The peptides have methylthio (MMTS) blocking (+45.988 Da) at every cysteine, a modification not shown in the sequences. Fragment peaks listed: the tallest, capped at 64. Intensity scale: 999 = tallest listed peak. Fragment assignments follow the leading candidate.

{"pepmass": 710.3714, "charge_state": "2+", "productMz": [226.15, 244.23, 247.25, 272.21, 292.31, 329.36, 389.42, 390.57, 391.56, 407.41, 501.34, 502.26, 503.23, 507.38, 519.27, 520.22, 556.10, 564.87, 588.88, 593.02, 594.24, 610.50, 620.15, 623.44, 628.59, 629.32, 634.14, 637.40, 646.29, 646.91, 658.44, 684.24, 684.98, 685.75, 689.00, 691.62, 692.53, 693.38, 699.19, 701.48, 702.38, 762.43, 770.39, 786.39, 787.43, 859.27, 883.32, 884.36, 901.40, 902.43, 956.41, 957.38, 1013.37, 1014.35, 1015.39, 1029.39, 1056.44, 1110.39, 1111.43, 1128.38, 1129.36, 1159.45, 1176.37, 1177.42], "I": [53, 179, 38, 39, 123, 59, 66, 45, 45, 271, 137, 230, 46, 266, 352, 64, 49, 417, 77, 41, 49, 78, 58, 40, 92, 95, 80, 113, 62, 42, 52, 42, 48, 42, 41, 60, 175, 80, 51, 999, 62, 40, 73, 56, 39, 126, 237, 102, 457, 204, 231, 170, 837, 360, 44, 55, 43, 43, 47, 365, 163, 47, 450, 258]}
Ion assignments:
m/z 226.15: y2-H2O
m/z 244.23: y2
m/z 292.31: b2
m/z 407.41: b3
m/z 501.34: y4-H2O
m/z 502.26: y4-NH3
m/z 503.23: y4-NH3 13C
m/z 507.38: y9++
m/z 519.27: y4
m/z 520.22: y4 13C
m/z 564.87: y10++
m/z 634.14: y5
m/z 637.40: b11++
m/z 658.44: b6
m/z 701.48: precursor-H2O++
m/z 762.43: y6
m/z 786.39: b7
m/z 859.27: y7
m/z 883.32: b8-H2O
m/z 901.40: b8
m/z 902.43: b8 13C
m/z 956.41: y8
m/z 957.38: y8 13C
m/z 1013.37: y9
m/z 1014.35: y9 13C
m/z 1029.39: b9
m/z 1110.39: y10-H2O
m/z 1111.43: y10-NH3
m/z 1128.38: y10
m/z 1129.36: y10 13C
m/z 1159.45: b10-NH3
m/z 1176.37: b10
m/z 1177.42: b10 13C
Sequences that fit:
#1 YKDGPPKDQFPK: 0.90
Chemical formula: C66H98N16O19; Precursor error: +6.2 ppm; Cleavages seen: 10 of 11; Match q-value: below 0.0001; Source protein: Phosphoglycerate mutase (BEMITA_LOCUS7325, A0A7S5HG58); Location: 142-153; Organism: Bemisia tabaci; Observed mass: 1418.728 Da; Stretches of unproven order: Y1-K2

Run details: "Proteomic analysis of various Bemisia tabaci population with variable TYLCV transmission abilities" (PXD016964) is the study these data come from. This one is from Bemisia tabaci. The digest was prepared with trypsin. The instrument in this experiment was LTQ Orbitrap Velos. MS2 resolution: low (0.5 m/z tolerance).